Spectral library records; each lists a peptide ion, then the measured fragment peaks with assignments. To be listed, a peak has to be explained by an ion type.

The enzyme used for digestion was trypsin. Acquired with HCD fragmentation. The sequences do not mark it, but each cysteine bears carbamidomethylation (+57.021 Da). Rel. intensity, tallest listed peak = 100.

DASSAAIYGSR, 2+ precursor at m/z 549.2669
136.076[100.0] <imm Y>
157.109[6.2] <y1-H2O>
158.093[5.9] <y1-NH3>
159.077[44.4] <a2>
175.119[38.2] <y1>
185.129[5.9] <int AI>
187.071[28.7] <b2>
256.093[10.5] <b3-H2O>
319.172[8.9] <y3>
482.236[24.2] <y4>
595.321[18.6] <y5>
666.359[33.1] <y6>
737.398[18.0] <y7>
824.430[19.4] <y8>
911.453[17.0] <y9>
Confidence: 99%

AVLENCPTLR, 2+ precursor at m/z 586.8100
102.056[16.7] <imm E>
133.043[7.1] <imm C(cam)>
143.118[100.0] <a2>
158.092[10.6] <y1-NH3>
171.113[89.4] <b2>
175.119[63.4] <y1>
284.197[17.8] <b3>
288.203[8.9] <y2>
486.304[59.0] <y4>
646.335[24.4] <y5>
760.379[73.6] <y6>
872.398[10.7] <y7-NH3>
889.422[70.1] <y7>
1002.504[64.6] <y8>
Confidence: 99%